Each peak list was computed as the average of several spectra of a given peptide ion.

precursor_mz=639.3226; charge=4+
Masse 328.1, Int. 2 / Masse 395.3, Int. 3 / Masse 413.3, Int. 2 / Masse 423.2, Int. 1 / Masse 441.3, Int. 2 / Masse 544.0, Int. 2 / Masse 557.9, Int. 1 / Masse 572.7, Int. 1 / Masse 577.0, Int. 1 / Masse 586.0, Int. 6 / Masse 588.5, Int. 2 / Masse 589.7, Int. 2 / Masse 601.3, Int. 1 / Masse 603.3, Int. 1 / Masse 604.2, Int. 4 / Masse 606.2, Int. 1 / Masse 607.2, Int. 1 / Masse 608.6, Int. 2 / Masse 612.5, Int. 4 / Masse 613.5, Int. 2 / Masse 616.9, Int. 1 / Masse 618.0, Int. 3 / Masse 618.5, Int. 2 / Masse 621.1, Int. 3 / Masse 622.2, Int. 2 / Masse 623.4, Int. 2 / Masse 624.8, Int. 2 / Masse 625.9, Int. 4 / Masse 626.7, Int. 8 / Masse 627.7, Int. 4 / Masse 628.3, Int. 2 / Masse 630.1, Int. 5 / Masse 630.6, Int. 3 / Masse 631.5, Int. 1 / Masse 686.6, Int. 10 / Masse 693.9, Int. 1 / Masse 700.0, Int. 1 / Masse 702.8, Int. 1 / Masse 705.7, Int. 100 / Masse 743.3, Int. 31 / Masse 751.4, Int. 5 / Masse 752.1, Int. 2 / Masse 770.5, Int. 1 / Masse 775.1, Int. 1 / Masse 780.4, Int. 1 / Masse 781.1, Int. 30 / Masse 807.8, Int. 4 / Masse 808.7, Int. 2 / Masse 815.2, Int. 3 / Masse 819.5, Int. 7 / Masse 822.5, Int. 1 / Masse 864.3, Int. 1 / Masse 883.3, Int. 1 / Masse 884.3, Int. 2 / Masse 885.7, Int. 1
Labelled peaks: 328.1 [b3]; 441.3 [b4]; 686.6 [y18 3+]; 705.7 [b14 2+ or y19 3+]; 743.3 [y20 3+]; 781.1 [y21 3+]; 815.2 [y15 2+]
Best candidate: VDLLGYQHPGSSVGLFESHENIR, probability 99%
Modifications: none
Calculated monoisotopic mass: 2553.2612 Da
Cleavages seen: 5 of 22
Protein: Chitobiosyldiphosphodolichol beta-mannosyltransferase (alg1, O13933)
Location: 55-77
Taxon: Schizosaccharomyces pombe
Residues the ladder does not order: V1-D2, Y6-H8, P9-R23

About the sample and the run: Sample source (organism): Schizosaccharomyces pombe. Precursors were fragmented using CID. Fragments were measured at unit resolution, so match them within 0.5 m/z.